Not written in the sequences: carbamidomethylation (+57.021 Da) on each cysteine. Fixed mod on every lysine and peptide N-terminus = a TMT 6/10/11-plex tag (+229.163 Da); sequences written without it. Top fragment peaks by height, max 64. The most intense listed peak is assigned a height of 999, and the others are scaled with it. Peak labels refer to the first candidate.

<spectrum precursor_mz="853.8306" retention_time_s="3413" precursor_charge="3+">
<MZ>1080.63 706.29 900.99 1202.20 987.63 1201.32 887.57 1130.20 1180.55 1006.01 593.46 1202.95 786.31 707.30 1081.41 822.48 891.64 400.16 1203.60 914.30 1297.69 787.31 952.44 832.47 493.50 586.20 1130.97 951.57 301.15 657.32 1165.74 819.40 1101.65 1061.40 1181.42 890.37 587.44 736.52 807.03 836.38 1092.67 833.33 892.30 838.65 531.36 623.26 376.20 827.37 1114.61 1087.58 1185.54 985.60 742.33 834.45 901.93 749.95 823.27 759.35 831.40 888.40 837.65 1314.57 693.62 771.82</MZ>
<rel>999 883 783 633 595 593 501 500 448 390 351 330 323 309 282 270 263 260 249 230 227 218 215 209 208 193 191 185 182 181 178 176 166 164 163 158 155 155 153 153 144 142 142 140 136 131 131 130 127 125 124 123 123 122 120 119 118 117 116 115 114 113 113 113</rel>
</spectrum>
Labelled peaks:
376.20: y(1)
759.35: y(4)
985.60: y(6)
493.50: y(6)(2+)
1114.61: y(7)
1185.54: y(8)
593.46: y(8)(2+)
1314.57: y(9)
693.62: y(10)(2+)
749.95: y(11)(2+)
887.57: y(14)(2+)
952.44: y(15)(2+)
987.63: y(16)(2+)
1080.63: y(17)(2+)
1130.20: y(18)(2+)
301.15: b(1)
400.16: b(2)
586.20: b(3)
657.32: b(4)
786.31: b(5)
914.30: b(7)
1061.40: b(8)
623.26: b(10)(2+)
900.99: b(15)(2+)
1092.67: b(18)(2+)
742.33: y(4)-NH3
Best candidate: AVWAEAGFLAEAELLNLRK
Chance of being right: 99%
Modified residues: only the fixed ones
Calculated monoisotopic mass: 2558.4626 Da
Precursor mass error: +2.9 ppm
Intensity explained: 45%
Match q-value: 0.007
Source protein: Transketolase (TKT, P29401)
Location: 84-102
Protein's organism: Homo sapiens

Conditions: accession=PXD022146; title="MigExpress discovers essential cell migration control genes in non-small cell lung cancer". Organism: Homo sapiens. Sample details: material: cultured cells (cell lysate); medium: RPMI with 10% FBS. The digesting enzyme was trypsin. Spectra were acquired by CID fragmentation; the instrument was Orbitrap Fusion Lumos. Fragment m/z values are accurate only to about 0.5.